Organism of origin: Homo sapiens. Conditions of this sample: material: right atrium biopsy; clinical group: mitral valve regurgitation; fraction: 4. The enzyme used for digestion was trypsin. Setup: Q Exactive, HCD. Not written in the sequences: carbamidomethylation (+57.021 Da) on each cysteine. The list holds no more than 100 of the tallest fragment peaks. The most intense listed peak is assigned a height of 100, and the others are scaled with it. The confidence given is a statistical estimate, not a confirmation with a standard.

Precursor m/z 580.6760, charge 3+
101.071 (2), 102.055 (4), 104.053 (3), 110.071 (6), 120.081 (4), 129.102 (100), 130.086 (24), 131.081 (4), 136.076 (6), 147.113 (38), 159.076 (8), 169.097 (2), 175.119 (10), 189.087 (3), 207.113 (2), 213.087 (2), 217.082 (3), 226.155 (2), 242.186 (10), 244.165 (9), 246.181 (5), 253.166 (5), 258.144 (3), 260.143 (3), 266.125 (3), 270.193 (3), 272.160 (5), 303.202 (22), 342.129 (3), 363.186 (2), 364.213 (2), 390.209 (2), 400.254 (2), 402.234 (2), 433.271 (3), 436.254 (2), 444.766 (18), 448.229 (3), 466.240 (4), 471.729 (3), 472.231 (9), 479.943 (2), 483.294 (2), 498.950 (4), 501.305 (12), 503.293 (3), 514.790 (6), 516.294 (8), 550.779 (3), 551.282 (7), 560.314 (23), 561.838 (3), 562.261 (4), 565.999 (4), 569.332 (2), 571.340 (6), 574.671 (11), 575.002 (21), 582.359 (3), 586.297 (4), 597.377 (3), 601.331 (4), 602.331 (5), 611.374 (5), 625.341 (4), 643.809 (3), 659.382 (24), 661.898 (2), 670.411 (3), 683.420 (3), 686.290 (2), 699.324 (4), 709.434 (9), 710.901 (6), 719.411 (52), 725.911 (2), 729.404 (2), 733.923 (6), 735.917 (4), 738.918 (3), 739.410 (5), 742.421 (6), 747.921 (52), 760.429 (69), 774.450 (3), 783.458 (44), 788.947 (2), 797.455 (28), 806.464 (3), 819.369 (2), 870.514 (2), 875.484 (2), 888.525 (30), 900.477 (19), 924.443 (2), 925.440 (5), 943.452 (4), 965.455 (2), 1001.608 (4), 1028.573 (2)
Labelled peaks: 147.113 is y1 +K, 246.181 is y2 +V, 303.202 is y3 +G, 260.143 is y5(2+) +TD, 875.484 is y9, 516.294 is y10(2+) +R, 735.917 is y14(2+), 270.193 is b2 +IR, 709.434 is b6, 433.271 is b7(2+) +R, 561.838 is b10(2+) +TGV, 611.374 is b11(2+) +V, 661.898 is b12(2+) +T, 719.411 is b13(2+) +D, 747.921 is b14(2+) +G, 797.455 is b15(2+) +V, 129.102 is y1-H2O, 130.086 is y1-NH3, 253.166 is b2-NH3, 710.901 is b13-NH3(2+), 738.918 is b14-H2O(2+), 739.410 is b14-NH3(2+), 788.947 is b15-NH3(2+), 574.671 is parent-H2O(3+), 575.002 is parent-NH3(3+), 870.514 is parent(2+), 258.144 is internal-TGV
Best match: IRVKPDRTGVVTDGVK
How sure: firm, 99%
Other candidates: none
Molecular formula: C75H134N24O23
Monoisotopic mass: 1739.0054 Da
Species: Homo sapiens
Measured neutral mass: 1739.006 Da
Residues the ladder does not order: I1-R2, V3-D6, T8-V10